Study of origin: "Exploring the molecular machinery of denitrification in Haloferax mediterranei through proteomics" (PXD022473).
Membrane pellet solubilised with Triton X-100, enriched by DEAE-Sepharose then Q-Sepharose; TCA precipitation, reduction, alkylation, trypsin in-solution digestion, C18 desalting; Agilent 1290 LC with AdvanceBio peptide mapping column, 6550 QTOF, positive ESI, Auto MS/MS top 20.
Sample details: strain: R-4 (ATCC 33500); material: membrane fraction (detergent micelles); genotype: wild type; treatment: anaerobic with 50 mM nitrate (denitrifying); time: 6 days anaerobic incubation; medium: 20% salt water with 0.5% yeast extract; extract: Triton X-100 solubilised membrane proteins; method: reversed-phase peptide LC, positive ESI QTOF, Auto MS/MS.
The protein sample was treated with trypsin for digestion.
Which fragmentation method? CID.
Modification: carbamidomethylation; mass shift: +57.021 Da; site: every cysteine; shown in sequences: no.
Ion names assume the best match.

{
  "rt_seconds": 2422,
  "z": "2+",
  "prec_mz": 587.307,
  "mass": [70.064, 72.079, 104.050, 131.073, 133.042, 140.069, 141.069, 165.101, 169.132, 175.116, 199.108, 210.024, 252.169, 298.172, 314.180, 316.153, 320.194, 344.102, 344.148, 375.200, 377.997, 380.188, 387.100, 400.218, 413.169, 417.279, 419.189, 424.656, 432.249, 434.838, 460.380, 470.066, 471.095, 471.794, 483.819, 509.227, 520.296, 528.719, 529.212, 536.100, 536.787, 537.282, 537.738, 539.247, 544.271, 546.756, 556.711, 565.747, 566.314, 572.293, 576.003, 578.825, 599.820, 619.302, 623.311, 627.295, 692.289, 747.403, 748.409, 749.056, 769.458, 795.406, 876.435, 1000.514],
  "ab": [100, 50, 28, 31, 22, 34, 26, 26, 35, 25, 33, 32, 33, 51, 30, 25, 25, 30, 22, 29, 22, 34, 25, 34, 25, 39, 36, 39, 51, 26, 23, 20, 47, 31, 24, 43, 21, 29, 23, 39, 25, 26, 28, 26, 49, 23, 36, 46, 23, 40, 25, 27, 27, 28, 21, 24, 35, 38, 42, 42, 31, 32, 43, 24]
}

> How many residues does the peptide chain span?
A total of 11 residues.

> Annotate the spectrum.
70.06 immonium P
298.17 b3
432.25 y4
72.08 immonium V
876.44 y8
747.40 y7
199.11 b2
314.18 y3-NH3
536.79 y10²⁺
175.12 y1

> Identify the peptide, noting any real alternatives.
#1 TPVEDISTVGR (prob. 99%)

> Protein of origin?
DNA gyrase subunit A (gyrA, I3R527), residues 794 to 804.

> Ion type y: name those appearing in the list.
y1, y4, y7, y8 and y10.